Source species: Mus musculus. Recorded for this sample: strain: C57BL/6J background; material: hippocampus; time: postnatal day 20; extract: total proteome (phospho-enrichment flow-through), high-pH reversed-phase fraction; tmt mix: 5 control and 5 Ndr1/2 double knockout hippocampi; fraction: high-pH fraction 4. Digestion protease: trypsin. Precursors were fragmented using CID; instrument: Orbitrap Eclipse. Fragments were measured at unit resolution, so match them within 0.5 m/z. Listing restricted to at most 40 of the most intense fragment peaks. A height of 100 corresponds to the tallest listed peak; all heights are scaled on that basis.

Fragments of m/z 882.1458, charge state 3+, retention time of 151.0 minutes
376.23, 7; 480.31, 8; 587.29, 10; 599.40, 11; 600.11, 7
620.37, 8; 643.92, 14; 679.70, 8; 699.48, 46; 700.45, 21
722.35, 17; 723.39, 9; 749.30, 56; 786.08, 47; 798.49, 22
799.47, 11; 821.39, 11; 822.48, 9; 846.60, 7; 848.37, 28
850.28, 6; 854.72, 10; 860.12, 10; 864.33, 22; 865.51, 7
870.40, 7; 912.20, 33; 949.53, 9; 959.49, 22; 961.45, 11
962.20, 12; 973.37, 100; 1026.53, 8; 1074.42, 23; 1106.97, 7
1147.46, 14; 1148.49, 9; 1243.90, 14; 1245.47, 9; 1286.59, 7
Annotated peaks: 786.08 (b13^2), 1074.42 (y7), 959.49 (y6), 643.92 (b10^2), 587.29 (b9^2), 620.37 (y3), 480.31 (y6^2), 1026.53 (b8), 679.70 (y10^2), 1286.59 (b10), 376.23 (y1)
Assignment: [TMT6plex]-NLDVGANIFIGNLDPEIDEK[TMT6plex] 90%
Mods: a TMT 6/10/11-plex tag on the N-terminus and a TMT 6/10/11-plex tag on K20 | Chemical formula: C112[13C]8H192N26[15N]2O38 | Error: -0.2 ppm | Explained intensity: 23% | Backbone bonds with an ion: 7 of 19 | Protein: Splicing factor 3B subunit 4 (Sf3b4, Q8QZY9) | Protein positions: 95-114 | Observed mass: 2643.416 Da | Residues the ladder does not order: N1-I8, G11-L13, P15-I17, D18-E19